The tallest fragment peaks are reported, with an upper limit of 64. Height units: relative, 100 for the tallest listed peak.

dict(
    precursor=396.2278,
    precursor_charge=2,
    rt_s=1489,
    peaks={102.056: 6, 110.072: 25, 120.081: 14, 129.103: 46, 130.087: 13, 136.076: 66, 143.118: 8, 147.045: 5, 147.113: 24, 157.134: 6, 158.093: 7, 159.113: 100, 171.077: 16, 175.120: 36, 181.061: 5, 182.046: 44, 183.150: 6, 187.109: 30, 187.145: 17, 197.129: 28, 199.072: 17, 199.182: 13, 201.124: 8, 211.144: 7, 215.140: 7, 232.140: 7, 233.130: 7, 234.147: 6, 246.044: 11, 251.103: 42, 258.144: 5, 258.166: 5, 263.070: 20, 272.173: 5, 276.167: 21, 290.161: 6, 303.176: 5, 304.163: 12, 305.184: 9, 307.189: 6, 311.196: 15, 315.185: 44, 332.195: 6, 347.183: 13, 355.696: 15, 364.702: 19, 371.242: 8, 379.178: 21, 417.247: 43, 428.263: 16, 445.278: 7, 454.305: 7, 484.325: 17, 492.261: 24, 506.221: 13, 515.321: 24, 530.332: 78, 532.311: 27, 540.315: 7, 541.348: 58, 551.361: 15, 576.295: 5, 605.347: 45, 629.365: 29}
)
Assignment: SVLIM(ox)GR, 99%
PTMs: oxidation on M5
Molecular formula: C33H62N10O10S
Share of listed intensity explained: 27%
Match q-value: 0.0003
Protein: Glutamine--fructose-6-phosphate aminotransferase [isomerizing] 1 (GFPT1, Q06210)
Location: 557-563
Species: Homo sapiens
Measured neutral mass: 790.441 Da
Stretches of unproven order: S1-V2
Fragment ions: y(1) = 175.120 | y(2) = 232.140 | y(3) = 379.178 | y(4) = 492.261 | y(5) = 605.347 | y(5)++ = 303.176 | b(2) = 187.109 | y(1)-NH3 = 158.093 | y(4)-CH4SO = 428.263 | y(5)-CH4SO = 541.348 | a(2) = 159.113

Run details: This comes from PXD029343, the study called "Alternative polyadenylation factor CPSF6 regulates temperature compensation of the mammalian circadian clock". Taxonomy: Homo sapiens. Experimental condition: strain: U-2 OS; material: cells. Proteins were cut into peptides with trypsin. These are HCD spectra acquired on Q Exactive HF.